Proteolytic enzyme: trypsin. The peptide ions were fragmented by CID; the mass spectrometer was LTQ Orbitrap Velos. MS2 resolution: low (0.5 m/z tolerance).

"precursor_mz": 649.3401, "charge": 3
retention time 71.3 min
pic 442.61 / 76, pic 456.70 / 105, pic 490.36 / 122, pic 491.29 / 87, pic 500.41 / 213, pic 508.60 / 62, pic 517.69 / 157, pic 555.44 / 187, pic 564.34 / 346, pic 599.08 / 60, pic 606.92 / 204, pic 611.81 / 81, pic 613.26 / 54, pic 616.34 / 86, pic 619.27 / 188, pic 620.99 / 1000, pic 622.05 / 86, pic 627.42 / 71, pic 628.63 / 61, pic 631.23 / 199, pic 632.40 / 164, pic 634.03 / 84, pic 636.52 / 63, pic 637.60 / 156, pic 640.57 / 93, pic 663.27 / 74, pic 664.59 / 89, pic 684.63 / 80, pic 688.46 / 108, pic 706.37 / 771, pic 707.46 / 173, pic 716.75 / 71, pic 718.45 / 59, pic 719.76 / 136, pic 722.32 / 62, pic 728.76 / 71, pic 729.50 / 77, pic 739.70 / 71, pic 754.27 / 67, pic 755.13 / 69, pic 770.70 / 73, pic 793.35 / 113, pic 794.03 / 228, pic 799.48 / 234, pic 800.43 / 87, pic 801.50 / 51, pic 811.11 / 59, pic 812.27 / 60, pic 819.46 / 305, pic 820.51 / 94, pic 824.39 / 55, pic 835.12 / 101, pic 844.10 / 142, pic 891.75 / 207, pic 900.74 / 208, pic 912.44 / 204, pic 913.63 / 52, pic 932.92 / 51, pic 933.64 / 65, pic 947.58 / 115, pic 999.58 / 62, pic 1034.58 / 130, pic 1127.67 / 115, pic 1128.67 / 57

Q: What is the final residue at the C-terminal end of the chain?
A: Residue: lysine (K).

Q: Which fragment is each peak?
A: y4 490.36, y5 619.27, y6 706.37, y7 819.46, y8 947.58, y9 1034.58, y9++ 517.69, b5 627.42, b7 799.48, b8 912.44, b8++ 456.70, b9 999.58, b9++ 500.41, b10 1127.67, b10++ 564.34, b11++ 620.99, b12++ 664.59, b14++ 793.35, b15++ 844.10, b16++ 900.74, b10-H2O++ 555.44, b15-H2O++ 835.12, y6 isotope 707.46, b7 isotope 800.43, y7 isotope 820.51, b8 isotope 913.63, b10 isotope 1128.67

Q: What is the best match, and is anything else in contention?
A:
* REDILGDISQISEETLK 99%